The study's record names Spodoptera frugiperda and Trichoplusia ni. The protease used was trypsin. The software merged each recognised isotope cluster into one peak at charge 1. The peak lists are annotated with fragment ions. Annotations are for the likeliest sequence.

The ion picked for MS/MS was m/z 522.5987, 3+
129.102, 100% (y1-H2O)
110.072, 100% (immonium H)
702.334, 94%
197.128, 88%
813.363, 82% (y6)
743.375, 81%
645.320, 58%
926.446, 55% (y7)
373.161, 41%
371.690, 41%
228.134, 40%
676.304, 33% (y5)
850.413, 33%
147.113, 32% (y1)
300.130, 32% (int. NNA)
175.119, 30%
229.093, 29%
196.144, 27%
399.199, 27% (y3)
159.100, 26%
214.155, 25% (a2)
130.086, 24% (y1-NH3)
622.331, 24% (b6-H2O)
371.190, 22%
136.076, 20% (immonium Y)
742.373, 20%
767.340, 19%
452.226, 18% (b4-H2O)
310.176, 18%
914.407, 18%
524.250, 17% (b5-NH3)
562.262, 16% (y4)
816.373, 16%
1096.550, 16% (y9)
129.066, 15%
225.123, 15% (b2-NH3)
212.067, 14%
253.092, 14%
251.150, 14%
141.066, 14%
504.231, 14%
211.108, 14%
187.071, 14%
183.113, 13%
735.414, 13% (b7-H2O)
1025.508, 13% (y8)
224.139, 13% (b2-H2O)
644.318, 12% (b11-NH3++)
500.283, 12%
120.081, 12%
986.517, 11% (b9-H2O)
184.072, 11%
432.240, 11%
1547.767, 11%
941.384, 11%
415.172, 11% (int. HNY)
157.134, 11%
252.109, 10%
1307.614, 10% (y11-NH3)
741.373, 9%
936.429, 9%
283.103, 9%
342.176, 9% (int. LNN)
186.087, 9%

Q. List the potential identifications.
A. QLNNAVLHNYHDK
Estimated probability: 99%

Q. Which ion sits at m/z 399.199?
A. The signal at m/z 399.199 corresponds to y3, namely the last 3 residues (HDK), charge 1+.